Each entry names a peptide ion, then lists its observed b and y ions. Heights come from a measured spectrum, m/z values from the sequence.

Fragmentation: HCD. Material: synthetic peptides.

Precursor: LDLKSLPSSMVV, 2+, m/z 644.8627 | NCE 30
118.086 11 y1
217.155 60 y2
229.118 11 b2
342.202 5 b3
348.195 3 y3
384.237 3 b7^2
470.297 5 b4
471.269 15 b9^2
536.789 3 b10^2
619.312 17 y6
670.413 31 b6
732.396 3 y7
854.498 7 b8
941.530 90 b9
1060.607 3 y10
1072.571 100 b10
1171.639 7 b11

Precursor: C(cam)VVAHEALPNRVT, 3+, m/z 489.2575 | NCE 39
110.071 44 H immonium
120.066 27 y1
219.134 2 y2
260.106 14 b2
284.139 15 b5^2
293.669 9 y5^2
348.660 19 b6^2
359.175 8 b3
375.235 3 y3
384.179 3 b7^2
430.212 6 b4
450.251 8 y8^2
489.278 20 y4
518.780 11 y9^2
554.299 3 y10^2
567.271 10 b5
586.331 100 y5
603.833 3 y11^2
696.313 8 b6
699.415 15 y6
767.350 9 b7
770.452 32 y7
899.495 25 y8
1036.553 3 y9
1107.591 3 y10

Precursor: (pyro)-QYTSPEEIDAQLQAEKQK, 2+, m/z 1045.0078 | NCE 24
147.113 6 y1
275.171 8 y2
376.150 5 b3
403.266 13 y3
463.182 5 b4
532.309 8 y4
603.346 16 y5
636.351 5 y11^2
689.278 10 b6
700.873 8 y12^2
731.405 13 y6
813.920 100 y14^2
818.320 22 b7
844.489 13 y7
857.436 25 y15^2
907.960 13 y16^2
931.404 16 b8
971.955 2 b17^2
972.547 11 y8
1043.584 38 y9
1117.468 6 b10
1158.611 42 y10
1245.527 2 b11
1271.695 19 y11
1358.611 10 b12
1400.738 11 y12
1529.781 3 y13
1557.707 3 b14
1626.833 10 y14